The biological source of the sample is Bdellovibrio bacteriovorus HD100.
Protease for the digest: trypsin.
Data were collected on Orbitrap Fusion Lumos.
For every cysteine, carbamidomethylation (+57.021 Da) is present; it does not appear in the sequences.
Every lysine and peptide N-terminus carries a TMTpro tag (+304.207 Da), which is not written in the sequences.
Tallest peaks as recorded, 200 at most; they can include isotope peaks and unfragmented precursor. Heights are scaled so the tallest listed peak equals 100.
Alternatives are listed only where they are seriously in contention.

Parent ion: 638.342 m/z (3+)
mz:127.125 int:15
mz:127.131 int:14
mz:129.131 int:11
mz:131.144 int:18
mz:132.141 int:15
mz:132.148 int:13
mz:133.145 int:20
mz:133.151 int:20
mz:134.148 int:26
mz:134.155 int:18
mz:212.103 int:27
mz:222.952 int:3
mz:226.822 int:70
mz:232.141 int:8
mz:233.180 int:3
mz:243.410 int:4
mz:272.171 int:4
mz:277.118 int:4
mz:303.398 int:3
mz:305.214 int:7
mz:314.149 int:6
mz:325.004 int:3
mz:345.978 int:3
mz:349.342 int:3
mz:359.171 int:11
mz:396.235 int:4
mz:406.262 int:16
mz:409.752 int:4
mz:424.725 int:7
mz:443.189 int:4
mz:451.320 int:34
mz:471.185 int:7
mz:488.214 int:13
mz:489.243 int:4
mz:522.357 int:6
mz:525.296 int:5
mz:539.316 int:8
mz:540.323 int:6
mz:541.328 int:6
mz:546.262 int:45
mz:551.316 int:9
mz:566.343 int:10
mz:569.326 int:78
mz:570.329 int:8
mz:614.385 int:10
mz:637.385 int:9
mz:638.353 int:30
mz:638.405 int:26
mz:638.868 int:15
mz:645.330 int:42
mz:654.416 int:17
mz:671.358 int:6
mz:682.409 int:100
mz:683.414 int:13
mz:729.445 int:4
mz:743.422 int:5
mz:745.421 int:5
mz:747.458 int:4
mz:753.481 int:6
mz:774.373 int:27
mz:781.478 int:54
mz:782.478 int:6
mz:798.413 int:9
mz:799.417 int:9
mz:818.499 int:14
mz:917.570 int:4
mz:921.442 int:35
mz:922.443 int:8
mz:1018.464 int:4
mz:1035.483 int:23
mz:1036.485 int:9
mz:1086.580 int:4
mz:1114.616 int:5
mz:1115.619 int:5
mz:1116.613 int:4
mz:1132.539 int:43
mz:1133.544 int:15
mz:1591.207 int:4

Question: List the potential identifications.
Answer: {"TYLVPNFEVGQEGR": 0.99}

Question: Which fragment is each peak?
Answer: tag reporter at 127.125; tag reporter at 127.131; tag reporter at 129.131; tag reporter at 131.144; tag reporter at 132.141; tag reporter at 132.148; tag reporter at 133.145; tag reporter at 133.151; tag reporter at 134.148; tag reporter at 134.155; internal PN at 212.103; y2 at 232.141; internal FE at 277.118; tag ion at 305.214; internal PNF at 359.171; b1 at 406.262; internal PNFE at 488.214; y4 at 489.243; y5 at 546.262; b2-H2O at 551.316; b2 at 569.326; b2 M+1 at 570.329; y6 at 645.330; a3 at 654.416; b3 at 682.409; b3 M+1 at 683.414; a4 at 753.481; y7 at 774.373; b4 at 781.478; b4 M+1 at 782.478; y8 at 921.442; y8 M+1 at 922.443; y9-NH3 at 1018.464; y9 at 1035.483; y9 M+1 at 1036.485; y10 at 1132.539; y10 M+1 at 1133.544

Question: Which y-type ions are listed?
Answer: y2, y4, y5, y6, y7, y8, y9 and y10.

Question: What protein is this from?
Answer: Lysine 2,3-aminomutase (kamA, Q6MI32), residues 368 to 381.